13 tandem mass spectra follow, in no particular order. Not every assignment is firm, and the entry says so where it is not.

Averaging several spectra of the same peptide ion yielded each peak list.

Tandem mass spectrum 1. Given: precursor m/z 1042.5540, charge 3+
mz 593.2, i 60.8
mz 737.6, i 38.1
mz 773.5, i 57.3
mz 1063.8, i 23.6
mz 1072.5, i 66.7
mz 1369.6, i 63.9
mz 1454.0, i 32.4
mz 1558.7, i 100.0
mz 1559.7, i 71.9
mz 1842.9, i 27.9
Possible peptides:
* (+304.21)-K(+304.21)GYNIVGNIGDQWADLVEDTPGR	90%
Mods: an iTRAQ 8-plex tag on the N-terminus and an iTRAQ 8-plex tag on K1
Share of listed intensity explained: 90%
Cleavages seen: 6 of 22
Labelled peaks:
mz,ion
1558.7,y14
1559.7,y14 13C
1072.5,y10
1369.6,y12-NH3
593.2,b5^2+
773.5,y7
737.6,b1
1842.9,y17

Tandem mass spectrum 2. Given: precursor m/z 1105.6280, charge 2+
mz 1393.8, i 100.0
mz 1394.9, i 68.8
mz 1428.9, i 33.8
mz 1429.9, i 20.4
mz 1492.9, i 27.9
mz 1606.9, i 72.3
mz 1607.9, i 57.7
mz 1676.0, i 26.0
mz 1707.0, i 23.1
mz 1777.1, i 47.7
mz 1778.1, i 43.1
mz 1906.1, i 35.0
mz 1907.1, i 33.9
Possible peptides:
* (+304.21)-EAVNVSLANLLTYPFVR	90%
Mods: an iTRAQ 8-plex tag on the N-terminus
Share of listed intensity explained: 84%
Cleavages seen: 5 of 16
Labelled peaks:
mz,ion
1393.8,y12
1606.9,y14
1394.9,y12 13C
1607.9,y14 13C
1777.1,y16
1778.1,y16 13C
1428.9,b11
1492.9,y13
1676.0,b13-NH3
1429.9,b11 13C

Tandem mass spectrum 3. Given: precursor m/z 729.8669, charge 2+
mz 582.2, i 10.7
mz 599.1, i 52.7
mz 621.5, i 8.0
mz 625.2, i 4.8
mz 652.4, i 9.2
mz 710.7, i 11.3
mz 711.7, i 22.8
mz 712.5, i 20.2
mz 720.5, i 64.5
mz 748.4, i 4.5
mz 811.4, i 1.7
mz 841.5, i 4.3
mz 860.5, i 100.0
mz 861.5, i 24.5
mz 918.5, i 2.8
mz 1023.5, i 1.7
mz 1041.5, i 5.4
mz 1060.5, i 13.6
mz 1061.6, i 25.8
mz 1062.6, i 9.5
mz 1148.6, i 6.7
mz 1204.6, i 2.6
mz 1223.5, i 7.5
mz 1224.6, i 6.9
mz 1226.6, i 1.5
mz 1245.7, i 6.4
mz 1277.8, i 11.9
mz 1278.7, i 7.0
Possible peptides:
* (+304.21)-IDDVISNSEY	99%
Mods: an iTRAQ 8-plex tag on the N-terminus
Share of listed intensity explained: 76%
Cleavages seen: 7 of 9
Labelled peaks:
mz,ion
860.5,b5
720.5,prec-H2O^2+
599.1,y5
1061.6,b7
861.5,b5 13C
712.5,y6
1277.8,b9
582.2,y5-NH3
1062.6,b7 13C
1278.7,b9 13C
1148.6,b8
1041.5,y9
1023.5,y9-H2O
811.4,y7

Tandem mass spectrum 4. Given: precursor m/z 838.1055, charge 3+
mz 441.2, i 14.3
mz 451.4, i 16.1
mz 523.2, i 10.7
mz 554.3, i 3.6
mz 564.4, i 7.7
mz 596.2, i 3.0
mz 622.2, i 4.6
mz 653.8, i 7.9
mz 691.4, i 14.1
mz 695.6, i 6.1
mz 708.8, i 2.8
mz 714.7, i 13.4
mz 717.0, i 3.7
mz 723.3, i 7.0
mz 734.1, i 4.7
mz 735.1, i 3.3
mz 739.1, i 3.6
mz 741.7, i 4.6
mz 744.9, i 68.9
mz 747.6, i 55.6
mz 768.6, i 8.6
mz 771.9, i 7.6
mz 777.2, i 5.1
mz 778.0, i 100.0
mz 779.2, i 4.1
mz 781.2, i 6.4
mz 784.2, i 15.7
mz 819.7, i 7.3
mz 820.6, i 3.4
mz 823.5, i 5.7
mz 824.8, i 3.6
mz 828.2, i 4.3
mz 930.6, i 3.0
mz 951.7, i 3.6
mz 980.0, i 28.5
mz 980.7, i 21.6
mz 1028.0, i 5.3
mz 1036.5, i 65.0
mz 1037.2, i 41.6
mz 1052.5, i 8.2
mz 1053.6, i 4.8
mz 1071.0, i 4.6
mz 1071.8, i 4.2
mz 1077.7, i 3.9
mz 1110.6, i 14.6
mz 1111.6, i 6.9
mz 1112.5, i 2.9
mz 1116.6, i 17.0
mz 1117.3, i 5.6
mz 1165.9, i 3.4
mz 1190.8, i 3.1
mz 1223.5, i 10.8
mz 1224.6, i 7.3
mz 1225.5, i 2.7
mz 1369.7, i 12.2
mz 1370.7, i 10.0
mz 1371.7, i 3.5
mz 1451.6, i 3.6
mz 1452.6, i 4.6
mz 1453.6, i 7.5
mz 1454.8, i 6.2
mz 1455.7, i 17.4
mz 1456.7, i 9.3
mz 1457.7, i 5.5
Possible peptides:
* (+304.21)-TAVATDTILNQQGQNVIC(+57.02)VY	60%
* another sequence or form	40%
Labelled peaks:
mz,ion
1036.5,b17^2+
980.0,b16^2+
1116.6,b18^2+
441.2,y3
1077.7,b8
717.0,b11^2+
554.3,y4
1190.8,b9
930.6,b15^2+

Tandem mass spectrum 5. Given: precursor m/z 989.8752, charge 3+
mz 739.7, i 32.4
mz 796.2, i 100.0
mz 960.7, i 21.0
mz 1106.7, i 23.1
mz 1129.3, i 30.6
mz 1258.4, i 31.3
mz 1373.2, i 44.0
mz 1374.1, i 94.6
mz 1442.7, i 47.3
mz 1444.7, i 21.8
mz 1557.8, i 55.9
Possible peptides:
* (+304.21)-FQMLETSSVDDDLADLK(+304.21)K(+304.21)	60%
* another sequence or form	40%
Labelled peaks:
mz,ion
1557.8,b11
1442.7,b10
1258.4,y17^2+
1129.3,y15^2+

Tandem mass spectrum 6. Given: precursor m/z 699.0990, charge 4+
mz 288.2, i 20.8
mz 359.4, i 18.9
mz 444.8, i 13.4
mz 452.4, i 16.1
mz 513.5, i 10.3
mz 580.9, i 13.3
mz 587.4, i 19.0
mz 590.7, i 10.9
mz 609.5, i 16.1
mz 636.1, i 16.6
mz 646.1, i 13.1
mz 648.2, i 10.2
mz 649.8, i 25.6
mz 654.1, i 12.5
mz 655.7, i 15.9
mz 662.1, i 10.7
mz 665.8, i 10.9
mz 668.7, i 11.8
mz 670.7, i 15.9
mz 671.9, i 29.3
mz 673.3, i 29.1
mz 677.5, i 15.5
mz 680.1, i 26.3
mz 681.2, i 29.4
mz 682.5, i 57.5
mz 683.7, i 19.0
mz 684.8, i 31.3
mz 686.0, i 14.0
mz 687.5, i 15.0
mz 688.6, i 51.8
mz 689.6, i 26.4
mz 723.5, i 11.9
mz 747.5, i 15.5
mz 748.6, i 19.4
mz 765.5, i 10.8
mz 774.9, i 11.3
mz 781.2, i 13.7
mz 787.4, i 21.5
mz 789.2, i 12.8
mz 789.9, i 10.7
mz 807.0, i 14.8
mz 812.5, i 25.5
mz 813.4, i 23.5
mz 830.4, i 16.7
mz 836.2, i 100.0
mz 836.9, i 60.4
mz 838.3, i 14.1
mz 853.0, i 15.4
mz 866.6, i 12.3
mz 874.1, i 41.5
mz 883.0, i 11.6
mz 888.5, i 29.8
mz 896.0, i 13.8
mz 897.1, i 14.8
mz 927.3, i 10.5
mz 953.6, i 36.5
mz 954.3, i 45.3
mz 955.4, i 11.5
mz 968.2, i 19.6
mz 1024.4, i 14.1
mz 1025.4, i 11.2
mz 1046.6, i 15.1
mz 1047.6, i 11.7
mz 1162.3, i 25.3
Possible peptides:
* (+304.21)-FSYGEPMTVESTTQALC(+57.02)DLALR	90%
Mods: an iTRAQ 8-plex tag on the N-terminus and carbamidomethylation on C17
Share of listed intensity explained: 14%
Cleavages seen: 8 of 21
Labelled peaks:
mz,ion
953.6,y17^2+
888.5,b5
288.2,y2
587.4,y5
359.4,y3
452.4,b1
747.5,y6
1046.6,y19^2+
789.2,y14^2+

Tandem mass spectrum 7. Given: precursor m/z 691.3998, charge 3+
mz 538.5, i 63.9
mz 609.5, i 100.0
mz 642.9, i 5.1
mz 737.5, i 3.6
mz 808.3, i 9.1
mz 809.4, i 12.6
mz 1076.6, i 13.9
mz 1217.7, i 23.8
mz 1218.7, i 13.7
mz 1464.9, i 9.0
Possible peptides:
* (+304.21)-VNTILNEEFVASK(+304.21)	90%
Mods: an iTRAQ 8-plex tag on the N-terminus and an iTRAQ 8-plex tag on K13
Share of listed intensity explained: 79%
Cleavages seen: 3 of 12
Labelled peaks:
mz,ion
609.5,y3
538.5,y2
1217.7,b8
1218.7,b8 13C

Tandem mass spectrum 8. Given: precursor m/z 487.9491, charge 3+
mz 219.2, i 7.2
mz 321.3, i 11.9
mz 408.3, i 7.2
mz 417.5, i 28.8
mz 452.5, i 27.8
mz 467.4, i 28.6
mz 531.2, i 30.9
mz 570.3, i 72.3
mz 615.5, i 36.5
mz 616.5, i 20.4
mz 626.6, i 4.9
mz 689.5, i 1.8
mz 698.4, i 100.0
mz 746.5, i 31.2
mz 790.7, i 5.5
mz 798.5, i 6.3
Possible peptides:
* (+304.21)-ALGSIGAGTTPGR	60%
* another sequence or form	40%
Labelled peaks:
mz,ion
615.5,b4-H2O or b11^2+
746.5,b5
531.2,y5
321.3,y7-H2O^2+

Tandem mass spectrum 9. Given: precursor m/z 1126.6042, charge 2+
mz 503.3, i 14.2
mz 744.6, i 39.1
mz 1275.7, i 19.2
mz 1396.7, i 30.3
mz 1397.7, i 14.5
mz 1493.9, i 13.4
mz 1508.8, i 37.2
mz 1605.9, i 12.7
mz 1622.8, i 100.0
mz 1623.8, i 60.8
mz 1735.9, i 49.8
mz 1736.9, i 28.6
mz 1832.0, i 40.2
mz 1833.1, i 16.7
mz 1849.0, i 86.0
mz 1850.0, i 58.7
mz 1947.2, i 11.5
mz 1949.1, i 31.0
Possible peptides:
* (+304.21)-VLLNIC(+57.02)QEAFEGASQLR	90%
Mods: an iTRAQ 8-plex tag on the N-terminus and carbamidomethylation on C6
Share of listed intensity explained: 75%
Cleavages seen: 5 of 16
Labelled peaks:
mz,ion
1622.8,y14
1849.0,y16
1623.8,y14 13C
1850.0,y16 13C
1735.9,y15
744.6,b4
1508.8,y13
1736.9,y15 13C
503.3,y4
1605.9,y14-NH3
1947.2,b15-H2O

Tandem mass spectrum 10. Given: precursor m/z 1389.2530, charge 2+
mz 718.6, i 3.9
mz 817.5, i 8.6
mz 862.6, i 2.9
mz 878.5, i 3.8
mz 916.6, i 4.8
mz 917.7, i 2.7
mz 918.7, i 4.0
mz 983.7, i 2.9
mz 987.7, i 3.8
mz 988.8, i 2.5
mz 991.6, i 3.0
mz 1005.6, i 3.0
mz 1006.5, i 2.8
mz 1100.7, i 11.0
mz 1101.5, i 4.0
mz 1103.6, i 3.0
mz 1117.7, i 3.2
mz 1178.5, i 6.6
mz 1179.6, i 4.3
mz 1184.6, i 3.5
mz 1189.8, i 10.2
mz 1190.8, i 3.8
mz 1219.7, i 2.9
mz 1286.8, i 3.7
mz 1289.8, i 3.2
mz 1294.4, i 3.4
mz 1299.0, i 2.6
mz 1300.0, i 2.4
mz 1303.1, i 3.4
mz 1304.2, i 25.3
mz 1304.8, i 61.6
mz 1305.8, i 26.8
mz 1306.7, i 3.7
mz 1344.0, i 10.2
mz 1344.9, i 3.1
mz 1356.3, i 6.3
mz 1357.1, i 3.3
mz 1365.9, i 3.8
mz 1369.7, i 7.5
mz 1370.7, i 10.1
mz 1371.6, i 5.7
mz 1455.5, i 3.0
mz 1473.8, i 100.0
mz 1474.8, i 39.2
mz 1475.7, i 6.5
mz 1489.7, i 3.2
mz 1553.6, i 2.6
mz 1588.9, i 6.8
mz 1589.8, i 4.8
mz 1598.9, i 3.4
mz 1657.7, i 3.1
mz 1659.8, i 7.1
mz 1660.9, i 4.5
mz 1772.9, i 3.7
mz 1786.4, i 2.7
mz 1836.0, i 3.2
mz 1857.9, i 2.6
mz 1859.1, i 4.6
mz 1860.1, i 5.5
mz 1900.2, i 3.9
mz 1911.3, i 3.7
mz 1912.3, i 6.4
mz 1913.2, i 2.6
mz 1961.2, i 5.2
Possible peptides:
* (+304.21)-VSQVVTSLADPSANIIFGAVVDDR	90%
Mods: an iTRAQ 8-plex tag on the N-terminus
Share of listed intensity explained: 63%
Cleavages seen: 10 of 23
Labelled peaks:
mz,ion
1473.8,y14
1304.8,b10
1474.8,y14 13C
1305.8,b10 13C
1100.7,b8-H2O
1189.8,b9
817.5,b5
1659.8,y16
1588.9,y15
1961.2,y19
1589.8,y15 13C
1660.9,y16 13C
1101.5,b8-H2O 13C
918.7,b6
1900.2,b16
718.6,b4
987.7,b7-H2O
878.5,y8
1190.8,b9 13C
1286.8,b10-H2O
1289.8,y12
1005.6,b7
991.6,y9

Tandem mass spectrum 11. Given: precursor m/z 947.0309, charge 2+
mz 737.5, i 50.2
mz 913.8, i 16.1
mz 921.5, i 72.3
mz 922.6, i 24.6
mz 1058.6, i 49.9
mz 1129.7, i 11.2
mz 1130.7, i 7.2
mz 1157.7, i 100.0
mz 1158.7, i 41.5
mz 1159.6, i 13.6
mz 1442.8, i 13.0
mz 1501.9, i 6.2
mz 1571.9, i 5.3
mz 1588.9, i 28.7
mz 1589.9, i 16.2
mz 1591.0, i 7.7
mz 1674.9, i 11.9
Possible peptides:
* (+304.21)-SIGMIDHVPGMK(+304.21)	90%
Mods: an iTRAQ 8-plex tag on the N-terminus and an iTRAQ 8-plex tag on K12
Share of listed intensity explained: 67%
Cleavages seen: 5 of 11
Labelled peaks:
mz,ion
1157.7,b8
921.5,b6
1058.6,b7
1158.7,b8 13C
922.6,b6 13C
1442.8,b11
1129.7,a8
1501.9,y11

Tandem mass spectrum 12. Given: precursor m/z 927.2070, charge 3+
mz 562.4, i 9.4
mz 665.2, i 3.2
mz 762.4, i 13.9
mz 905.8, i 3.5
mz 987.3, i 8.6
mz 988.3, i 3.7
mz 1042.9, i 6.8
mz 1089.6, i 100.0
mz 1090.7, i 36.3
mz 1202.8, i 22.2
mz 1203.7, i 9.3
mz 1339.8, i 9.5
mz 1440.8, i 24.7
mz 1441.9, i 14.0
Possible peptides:
* (+304.21)-AADAEPLEILLHLPLLAEDK(+304.21)	90%
Mods: an iTRAQ 8-plex tag on the N-terminus and an iTRAQ 8-plex tag on K20
Share of listed intensity explained: 90%
Cleavages seen: 5 of 19
Labelled peaks:
mz,ion
1089.6,y7
1090.7,y7 13C
1440.8,b11
1202.8,y8
1441.9,b11 13C
762.4,b5
1339.8,y9
562.4,b3
1203.7,y8 13C

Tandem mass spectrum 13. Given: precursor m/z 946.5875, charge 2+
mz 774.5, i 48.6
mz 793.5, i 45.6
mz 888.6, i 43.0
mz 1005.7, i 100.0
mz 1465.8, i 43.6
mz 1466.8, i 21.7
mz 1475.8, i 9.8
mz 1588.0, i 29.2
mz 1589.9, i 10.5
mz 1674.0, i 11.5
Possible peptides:
* (+304.21)-LVSGLIPDAGTLK(+304.21)	90%
Mods: an iTRAQ 8-plex tag on the N-terminus and an iTRAQ 8-plex tag on K13
Share of listed intensity explained: 53%
Cleavages seen: 3 of 12
Labelled peaks:
mz,ion
1005.7,y7
774.5,b5
793.5,y5

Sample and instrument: Taxon: Arabidopsis thaliana. Ion dissociation was performed by CID. Expect fragment mass errors of up to 0.5 m/z.